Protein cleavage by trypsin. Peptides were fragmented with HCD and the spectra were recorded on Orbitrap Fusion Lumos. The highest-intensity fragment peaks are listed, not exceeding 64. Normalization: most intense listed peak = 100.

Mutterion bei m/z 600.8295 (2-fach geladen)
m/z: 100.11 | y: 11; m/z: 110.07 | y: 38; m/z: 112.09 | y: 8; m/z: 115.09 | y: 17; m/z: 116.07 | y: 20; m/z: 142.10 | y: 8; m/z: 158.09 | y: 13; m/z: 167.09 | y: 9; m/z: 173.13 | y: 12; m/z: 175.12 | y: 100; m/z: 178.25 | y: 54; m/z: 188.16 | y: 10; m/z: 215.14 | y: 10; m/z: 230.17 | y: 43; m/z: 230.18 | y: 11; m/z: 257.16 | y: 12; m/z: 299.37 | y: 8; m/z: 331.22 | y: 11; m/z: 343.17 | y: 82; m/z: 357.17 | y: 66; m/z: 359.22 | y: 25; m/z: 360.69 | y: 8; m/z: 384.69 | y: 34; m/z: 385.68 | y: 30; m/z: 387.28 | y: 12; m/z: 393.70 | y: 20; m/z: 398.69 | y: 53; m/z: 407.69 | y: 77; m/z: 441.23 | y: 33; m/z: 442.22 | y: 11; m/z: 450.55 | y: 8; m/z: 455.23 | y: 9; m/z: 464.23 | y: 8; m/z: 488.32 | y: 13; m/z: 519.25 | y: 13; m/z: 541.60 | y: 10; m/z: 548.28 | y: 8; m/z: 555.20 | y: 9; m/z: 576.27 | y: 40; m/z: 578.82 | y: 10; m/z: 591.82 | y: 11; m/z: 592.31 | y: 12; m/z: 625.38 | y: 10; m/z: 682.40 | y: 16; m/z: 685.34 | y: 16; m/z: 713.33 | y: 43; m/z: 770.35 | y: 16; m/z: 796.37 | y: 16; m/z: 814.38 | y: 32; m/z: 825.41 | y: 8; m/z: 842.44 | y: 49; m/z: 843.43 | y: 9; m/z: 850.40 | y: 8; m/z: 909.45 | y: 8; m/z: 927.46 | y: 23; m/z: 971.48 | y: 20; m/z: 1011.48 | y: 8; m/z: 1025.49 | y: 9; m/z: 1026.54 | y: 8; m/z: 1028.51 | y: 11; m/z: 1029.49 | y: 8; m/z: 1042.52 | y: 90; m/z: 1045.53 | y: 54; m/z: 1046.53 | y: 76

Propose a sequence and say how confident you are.
[+229.1629]-EC[+57.0215]GHTLVR
Confidence: 0.99
Competing matches: none

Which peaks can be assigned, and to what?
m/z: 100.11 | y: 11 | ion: unassigned; m/z: 110.07 | y: 38 | ion: imm(H); m/z: 112.09 | y: 8 | ion: imm(R-NH3); m/z: 115.09 | y: 17 | ion: unassigned; m/z: 116.07 | y: 20 | ion: unassigned; m/z: 142.10 | y: 8 | ion: unassigned; m/z: 158.09 | y: 13 | ion: y1-NH3+; m/z: 167.09 | y: 9 | ion: unassigned; m/z: 173.13 | y: 12 | ion: unassigned; m/z: 175.12 | y: 100 | ion: y1+; m/z: 178.25 | y: 54 | ion: unassigned; m/z: 188.16 | y: 10 | ion: unassigned; m/z: 215.14 | y: 10 | ion: int(TL); m/z: 230.17 | y: 43 | ion: cleaved tag; m/z: 230.18 | y: 11 | ion: unassigned; m/z: 257.16 | y: 12 | ion: y2-NH3+; m/z: 299.37 | y: 8 | ion: unassigned; m/z: 331.22 | y: 11 | ion: a1+; m/z: 343.17 | y: 82 | ion: unassigned; m/z: 357.17 | y: 66 | ion: b4++; m/z: 359.22 | y: 25 | ion: b1+; m/z: 360.69 | y: 8 | ion: unassigned; m/z: 384.69 | y: 34 | ion: unassigned; m/z: 385.68 | y: 30 | ion: unassigned; m/z: 387.28 | y: 12 | ion: y3+; m/z: 393.70 | y: 20 | ion: unassigned; m/z: 398.69 | y: 53 | ion: b5-H2O++; m/z: 407.69 | y: 77 | ion: b5++; m/z: 441.23 | y: 33 | ion: unassigned; m/z: 442.22 | y: 11 | ion: unassigned; m/z: 450.55 | y: 8 | ion: unassigned; m/z: 455.23 | y: 9 | ion: b6-H2O++; m/z: 464.23 | y: 8 | ion: b6++; m/z: 488.32 | y: 13 | ion: y4+; m/z: 519.25 | y: 13 | ion: b2+; m/z: 541.60 | y: 10 | ion: unassigned; m/z: 548.28 | y: 8 | ion: a3+; m/z: 555.20 | y: 9 | ion: unassigned; m/z: 576.27 | y: 40 | ion: b3+; m/z: 578.82 | y: 10 | ion: unassigned; m/z: 591.82 | y: 11 | ion: parent-H2O++; m/z: 592.31 | y: 12 | ion: parent-NH3++; m/z: 625.38 | y: 10 | ion: y5+; m/z: 682.40 | y: 16 | ion: y6+; m/z: 685.34 | y: 16 | ion: a4+; m/z: 713.33 | y: 43 | ion: b4+; m/z: 770.35 | y: 16 | ion: unassigned; m/z: 796.37 | y: 16 | ion: b5-H2O+; m/z: 814.38 | y: 32 | ion: b5+; m/z: 825.41 | y: 8 | ion: y7-NH3+; m/z: 842.44 | y: 49 | ion: y7+; m/z: 843.43 | y: 9 | ion: unassigned; m/z: 850.40 | y: 8 | ion: unassigned; m/z: 909.45 | y: 8 | ion: b6-H2O+; m/z: 927.46 | y: 23 | ion: b6+; m/z: 971.48 | y: 20 | ion: unassigned; m/z: 1011.48 | y: 8 | ion: unassigned; m/z: 1025.49 | y: 9 | ion: unassigned; m/z: 1026.54 | y: 8 | ion: b7+; m/z: 1028.51 | y: 11 | ion: unassigned; m/z: 1029.49 | y: 8 | ion: unassigned; m/z: 1042.52 | y: 90 | ion: unassigned; m/z: 1045.53 | y: 54 | ion: unassigned; m/z: 1046.53 | y: 76 | ion: unassigned